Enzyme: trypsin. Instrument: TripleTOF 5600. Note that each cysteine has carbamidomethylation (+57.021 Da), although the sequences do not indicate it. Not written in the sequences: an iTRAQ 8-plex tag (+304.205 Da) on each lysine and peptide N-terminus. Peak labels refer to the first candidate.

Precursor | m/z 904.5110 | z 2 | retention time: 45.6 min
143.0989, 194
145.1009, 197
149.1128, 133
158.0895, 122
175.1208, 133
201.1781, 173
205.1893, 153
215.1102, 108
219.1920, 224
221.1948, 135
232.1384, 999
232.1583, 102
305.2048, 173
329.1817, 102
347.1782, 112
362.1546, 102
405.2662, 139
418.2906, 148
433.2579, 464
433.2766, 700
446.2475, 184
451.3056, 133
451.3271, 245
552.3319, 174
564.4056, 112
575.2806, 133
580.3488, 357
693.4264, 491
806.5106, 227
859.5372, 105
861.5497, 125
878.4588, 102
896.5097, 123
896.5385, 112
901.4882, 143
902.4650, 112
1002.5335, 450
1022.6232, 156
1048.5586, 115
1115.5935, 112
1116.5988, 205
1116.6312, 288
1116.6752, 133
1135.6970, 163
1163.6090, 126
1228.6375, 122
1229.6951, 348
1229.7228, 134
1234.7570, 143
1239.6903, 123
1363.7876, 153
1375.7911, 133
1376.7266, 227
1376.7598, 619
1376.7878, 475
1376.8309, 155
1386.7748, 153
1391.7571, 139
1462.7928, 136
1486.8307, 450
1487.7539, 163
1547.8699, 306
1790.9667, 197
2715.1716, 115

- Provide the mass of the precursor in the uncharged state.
  The neutral mass is 1807.007 Da, from (m/z − 1.00728) × 2.

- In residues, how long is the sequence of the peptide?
  13 residues long.

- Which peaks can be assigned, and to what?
  175.1208 = y1 +R, 232.1384 = y2 +G, 446.2475 = y4 +VD, 575.2806 = y5 +E, 901.4882 = y8 +NLV, 1002.5335 = y9 +T, 1115.5935 = y10 +L, 1375.7911 = y12 +FL, 433.2766 = b1 +Q, 580.3488 = b2 +F, 693.4264 = b3 +L, 806.5106 = b4 +L, 158.0895 = y1-NH3, 215.1102 = y2-NH3, 1116.6752 = b7-H2O, 329.1817 = internal LTN

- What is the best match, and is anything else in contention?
  QFLLTNLVEVDGR, 99%

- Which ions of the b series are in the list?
  b1, b2, b3 and b4.

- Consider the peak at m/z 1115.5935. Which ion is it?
  m/z: 1115.5935 | Ion: y10 | Description: the last 10 residues (LTNLVEVDGR), charge 1+